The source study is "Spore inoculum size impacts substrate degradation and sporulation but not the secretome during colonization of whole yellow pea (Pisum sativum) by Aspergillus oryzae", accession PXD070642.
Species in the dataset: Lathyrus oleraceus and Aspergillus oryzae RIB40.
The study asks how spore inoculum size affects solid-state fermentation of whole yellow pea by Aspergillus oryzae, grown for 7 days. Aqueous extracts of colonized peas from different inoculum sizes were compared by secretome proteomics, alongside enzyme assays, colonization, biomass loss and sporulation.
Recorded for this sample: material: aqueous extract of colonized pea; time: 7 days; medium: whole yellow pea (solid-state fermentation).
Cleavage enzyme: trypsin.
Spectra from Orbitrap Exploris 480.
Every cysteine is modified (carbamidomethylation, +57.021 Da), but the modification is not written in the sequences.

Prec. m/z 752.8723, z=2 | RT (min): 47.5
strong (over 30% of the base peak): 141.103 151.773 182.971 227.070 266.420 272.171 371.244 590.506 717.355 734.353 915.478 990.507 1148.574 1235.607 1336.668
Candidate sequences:
* APTSGTGSVFNDVPR 99%
Mods: none | Calculated mass: 1503.7318 Da | From protein: Tyrosinase (melO, Q00234) | Taxon: Aspergillus oryzae
Identified fragments:
  272.171 y2 +PR
  371.244 y3 +V
  990.507 y9
  1148.574 y11 +GT
  1235.607 y12 +S
  1336.668 y13 +T
  717.355 y14^2 +P
  915.478 y8-18
  141.103 a2